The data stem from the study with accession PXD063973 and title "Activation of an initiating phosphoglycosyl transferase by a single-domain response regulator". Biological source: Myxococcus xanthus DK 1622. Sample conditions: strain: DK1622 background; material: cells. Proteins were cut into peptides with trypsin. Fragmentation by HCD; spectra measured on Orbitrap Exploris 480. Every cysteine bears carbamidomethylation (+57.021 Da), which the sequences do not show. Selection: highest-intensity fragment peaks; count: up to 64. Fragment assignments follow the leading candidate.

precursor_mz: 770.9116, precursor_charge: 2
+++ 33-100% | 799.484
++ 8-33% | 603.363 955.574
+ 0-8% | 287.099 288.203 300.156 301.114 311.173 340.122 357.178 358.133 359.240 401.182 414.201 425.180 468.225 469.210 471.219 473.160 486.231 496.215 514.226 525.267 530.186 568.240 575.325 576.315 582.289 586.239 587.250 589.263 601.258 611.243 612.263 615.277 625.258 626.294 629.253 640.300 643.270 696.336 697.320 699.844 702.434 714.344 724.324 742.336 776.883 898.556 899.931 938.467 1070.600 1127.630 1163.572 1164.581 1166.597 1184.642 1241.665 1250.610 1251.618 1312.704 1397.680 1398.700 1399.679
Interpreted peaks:
799.484 y7
603.363 y5
955.574 y9
742.336 b9
1241.665 y13
714.344 a9
724.324 b9-H2O
1127.630 y11
1184.642 y12
1070.600 y10
643.270 b8
1164.581 b13-H2O
898.556 y8
625.258 b8-H2O
287.099 internal GGGN(deam)
300.156 b3
1312.704 y14
301.114 internal DAGG
359.240 y3
568.240 b7-H2O
288.203 y2
702.434 y6
414.201 b5
357.178 b4
615.277 a8
938.467 b11
471.219 b6
Rank 1: LDAGGGN(deam)GVPVPFALR (near certain)
Modifications: deamidation on N7 | Source protein: Serine-threonine protein kinase (MXAN_1088, Q1DDC5) | Neutral mass: 1539.809 Da | Order not shown by the fragments: L1-D2, P12-F13, L15-R16